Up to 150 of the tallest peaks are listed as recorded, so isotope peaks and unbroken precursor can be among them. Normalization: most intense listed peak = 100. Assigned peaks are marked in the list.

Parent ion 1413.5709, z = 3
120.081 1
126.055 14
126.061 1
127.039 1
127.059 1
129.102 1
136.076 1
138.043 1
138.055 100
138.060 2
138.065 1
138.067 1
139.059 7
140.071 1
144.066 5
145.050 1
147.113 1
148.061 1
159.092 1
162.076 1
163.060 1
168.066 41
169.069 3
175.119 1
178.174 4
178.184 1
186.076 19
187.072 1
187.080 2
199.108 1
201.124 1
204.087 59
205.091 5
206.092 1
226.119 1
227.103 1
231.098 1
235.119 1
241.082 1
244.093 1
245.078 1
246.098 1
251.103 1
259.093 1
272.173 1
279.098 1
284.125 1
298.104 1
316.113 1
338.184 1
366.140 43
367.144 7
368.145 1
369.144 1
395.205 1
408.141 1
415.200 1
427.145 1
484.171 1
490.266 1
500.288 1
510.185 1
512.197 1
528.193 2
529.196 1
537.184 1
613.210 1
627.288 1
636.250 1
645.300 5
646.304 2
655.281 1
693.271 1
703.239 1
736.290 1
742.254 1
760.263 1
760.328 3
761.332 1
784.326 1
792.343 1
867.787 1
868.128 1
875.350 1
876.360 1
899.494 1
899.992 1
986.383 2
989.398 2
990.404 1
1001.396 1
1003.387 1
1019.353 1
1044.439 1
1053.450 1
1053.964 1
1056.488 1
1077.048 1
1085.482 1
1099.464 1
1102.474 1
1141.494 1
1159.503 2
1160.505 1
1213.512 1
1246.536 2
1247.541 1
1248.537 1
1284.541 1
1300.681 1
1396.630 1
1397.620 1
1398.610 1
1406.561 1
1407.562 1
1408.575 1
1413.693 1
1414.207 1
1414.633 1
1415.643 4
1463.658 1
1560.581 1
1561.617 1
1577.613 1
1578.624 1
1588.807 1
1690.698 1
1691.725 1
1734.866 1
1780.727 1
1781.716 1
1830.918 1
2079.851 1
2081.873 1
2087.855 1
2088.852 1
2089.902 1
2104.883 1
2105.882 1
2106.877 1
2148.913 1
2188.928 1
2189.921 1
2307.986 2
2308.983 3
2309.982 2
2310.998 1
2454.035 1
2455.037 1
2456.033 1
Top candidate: unassigned

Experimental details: Conditions of this sample: organism: Mus musculus; material: brain; treatment: sialidase. Enzymatic digestion was performed using trypsin. These are HCD spectra acquired on Orbitrap Fusion Lumos.